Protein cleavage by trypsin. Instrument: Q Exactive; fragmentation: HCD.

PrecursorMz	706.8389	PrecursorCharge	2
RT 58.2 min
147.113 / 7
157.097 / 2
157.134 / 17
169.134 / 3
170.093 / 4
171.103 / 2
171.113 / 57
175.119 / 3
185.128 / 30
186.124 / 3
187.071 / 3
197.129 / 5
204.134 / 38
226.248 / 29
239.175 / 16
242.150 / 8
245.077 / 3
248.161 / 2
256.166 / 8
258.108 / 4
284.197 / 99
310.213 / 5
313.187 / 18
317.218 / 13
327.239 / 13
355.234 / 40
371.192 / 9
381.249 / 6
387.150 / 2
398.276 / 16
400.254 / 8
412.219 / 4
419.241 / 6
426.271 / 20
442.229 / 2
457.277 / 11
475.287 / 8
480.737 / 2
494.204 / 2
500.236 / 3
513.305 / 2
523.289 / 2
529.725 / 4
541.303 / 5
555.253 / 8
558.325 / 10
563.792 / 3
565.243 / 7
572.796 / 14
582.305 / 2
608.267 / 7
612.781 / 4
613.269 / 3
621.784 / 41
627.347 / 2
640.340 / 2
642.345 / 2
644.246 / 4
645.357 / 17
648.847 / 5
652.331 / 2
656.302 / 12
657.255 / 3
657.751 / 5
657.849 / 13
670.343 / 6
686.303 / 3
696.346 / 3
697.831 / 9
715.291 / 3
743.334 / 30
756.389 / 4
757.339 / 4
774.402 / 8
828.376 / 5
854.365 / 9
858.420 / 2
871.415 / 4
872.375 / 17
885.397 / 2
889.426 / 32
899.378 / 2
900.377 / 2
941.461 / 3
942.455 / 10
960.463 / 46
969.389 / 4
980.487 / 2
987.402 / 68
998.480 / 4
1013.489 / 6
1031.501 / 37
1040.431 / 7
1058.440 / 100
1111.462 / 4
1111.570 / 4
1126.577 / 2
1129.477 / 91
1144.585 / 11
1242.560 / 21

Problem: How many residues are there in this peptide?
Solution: It contains 14 residues.

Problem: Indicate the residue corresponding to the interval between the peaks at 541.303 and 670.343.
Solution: Gap of 129.040 observed, consistent with residue mass 129.043 for glutamate (E).

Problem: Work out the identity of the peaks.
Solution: 147.113 -> y1, 204.134 -> y2, 317.218 -> y3, 555.253 -> y5, 656.302 -> y6, 743.334 -> y7, 872.375 -> y8, 987.402 -> y9, 494.204 -> y9++, 1058.440 -> y10, 529.725 -> y10++, 1129.477 -> y11, 565.243 -> y11++, 1242.560 -> y12, 621.784 -> y12++, 171.113 -> b2, 284.197 -> b3, 355.234 -> b4, 426.271 -> b5, 541.303 -> b6, 670.343 -> b7, 858.420 -> b9, 186.124 -> y2-H2O, 400.254 -> y4-H3PO4, 457.277 -> y5-H3PO4, 558.325 -> y6-H3PO4, 645.357 -> y7-H3PO4, 774.402 -> y8-H3PO4, 854.365 -> y8-H2O, 889.426 -> y9-H3PO4, 969.389 -> y9-H2O, 960.463 -> y10-H3PO4, 1040.431 -> y10-H2O, 480.737 -> y10-H3PO4++, 1031.501 -> y11-H3PO4, 1111.462 -> y11-H2O, 1144.585 -> y12-H3PO4, 572.796 -> y12-H3PO4++, 612.781 -> y12-H2O++, 613.269 -> y12-NH3++, 523.289 -> b6-H2O, 652.331 -> b7-H2O, 998.480 -> b11-H3PO4, 1111.570 -> b12-H3PO4, 327.239 -> a4, 398.276 -> a5, 513.305 -> a6, 642.345 -> a7, 657.849 -> p-H3PO4++, 697.831 -> p-H2O++, 157.134 -> internal LA-CO, 185.128 -> internal LA, 187.071 -> internal AD, 245.077 -> internal DE, 256.166 -> internal LAA, 258.108 -> internal AAD, 371.192 -> internal LAAD, 387.150 -> internal AADE

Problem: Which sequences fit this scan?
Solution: GILAADESTGT[+79.9663]IGK
ID confidence: very likely
Other candidates: GILAADEST[+79.9663]GTIGK (long shot)
The site of the modification is ambiguous.

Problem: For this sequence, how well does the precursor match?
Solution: The calculated m/z equals 706.8371; accordingly, the error equals +2.6 ppm.

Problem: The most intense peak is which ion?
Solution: The ion observed at m/z 1058.440 is y10. It represents the last 10 residues (ADESTGTIGK), charge 1+.

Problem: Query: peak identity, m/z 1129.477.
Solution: The ion at m/z 1129.477 is y11, corresponding to the last 11 residues (AADESTGTIGK), charge 1+.